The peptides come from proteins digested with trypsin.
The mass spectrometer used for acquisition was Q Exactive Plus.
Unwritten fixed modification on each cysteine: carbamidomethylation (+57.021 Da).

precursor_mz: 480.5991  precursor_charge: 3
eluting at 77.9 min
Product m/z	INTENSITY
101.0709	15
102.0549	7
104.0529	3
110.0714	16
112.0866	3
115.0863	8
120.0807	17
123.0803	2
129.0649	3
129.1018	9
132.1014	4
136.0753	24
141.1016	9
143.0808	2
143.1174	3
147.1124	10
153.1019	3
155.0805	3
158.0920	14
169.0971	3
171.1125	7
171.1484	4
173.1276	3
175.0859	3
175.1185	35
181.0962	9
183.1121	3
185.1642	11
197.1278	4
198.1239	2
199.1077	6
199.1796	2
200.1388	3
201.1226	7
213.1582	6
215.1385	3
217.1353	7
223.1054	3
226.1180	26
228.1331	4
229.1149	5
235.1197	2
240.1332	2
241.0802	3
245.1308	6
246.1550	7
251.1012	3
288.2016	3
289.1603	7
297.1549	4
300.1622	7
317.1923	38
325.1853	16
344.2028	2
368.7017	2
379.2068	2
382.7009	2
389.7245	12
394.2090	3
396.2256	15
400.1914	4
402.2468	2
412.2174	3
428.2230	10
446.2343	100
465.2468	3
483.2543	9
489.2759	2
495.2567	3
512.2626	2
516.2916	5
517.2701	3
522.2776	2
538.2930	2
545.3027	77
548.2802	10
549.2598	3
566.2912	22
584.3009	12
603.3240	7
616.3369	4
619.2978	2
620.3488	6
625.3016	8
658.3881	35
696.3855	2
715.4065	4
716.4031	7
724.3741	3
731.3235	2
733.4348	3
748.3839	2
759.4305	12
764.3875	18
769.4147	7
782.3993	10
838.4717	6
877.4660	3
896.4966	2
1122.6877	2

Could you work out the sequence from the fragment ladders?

The 3+ precursor ion, m/z 480.5991, has neutral mass 1438.775 Da.

y ladder (C-terminus first), start = water + proton (19.018):
y1 175.1185: +156.1007 = R
y2 246.1550: +71.0365 = A
y3 317.1923: +71.0373 = A
y4 446.2343: +129.0420 = E
y5 545.3027: +99.0684 = V
y6 658.3881: +113.0854 = L/I
y7 759.4305: +101.0424 = T
From the final y ion to the full peptide (MH+): 680.35 = a stretch of undetermined residues

Take a proton (1.007) as the start and read the b series from the N-terminus:
b2 169.0971: +168.0898 = a gap that fits A + P (order open)
b3 297.1549: +128.0578 = Q
b4 396.2256: +99.0707 = V
b5 483.2543: +87.0287 = S
b6 584.3009: +101.0466 = T
b8 782.3993: +198.0984 = a gap that fits P + T (order open)

From b 584.3009, y 759.4305 and the neutral mass: 97.06 = P

What the steps support is <gap 168.0898>QVSTPTLVEAAR; they leave the rest open. L = Leu or Ile.

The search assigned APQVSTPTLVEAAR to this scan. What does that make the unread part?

Gap 168.0898 -> AP (168.090)
Its calculated mass is 1438.778 Da, and the precursor gives 1438.775.

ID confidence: 99%
Peaks accounted for:
175.1185,y1
246.1550,y2
317.1923,y3
446.2343,y4
545.3027,y5
658.3881,y6
759.4305,y7
169.0971,b2
297.1549,b3
396.2256,b4
483.2543,b5
584.3009,b6
782.3993,b8
158.0920,y1-NH3
300.1622,y3-NH3
428.2230,y4-H2O
838.4717,y8-H2O
465.2468,b5-H2O
566.2912,b6-H2O
764.3875,b8-H2O
141.1016,a2
115.0863,int(AA-CO)
143.0808,int(AA)
171.1125,int(TP-CO)
181.0962,int(TP-H2O)
185.1642,int(LV-CO)
197.1278,int(TL-H2O)
198.1239,int(PQ-CO)
199.1077,int(TP)
200.1388,int(QV-CO)
213.1582,int(LV)
215.1385,int(TL)
226.1180,int(PQ)
228.1331,int(QV)
325.1853,int(PQV)
412.2174,int(PQVS)
101.0709,imm(Q)
102.0549,imm(E)
112.0866,imm(R-NH3)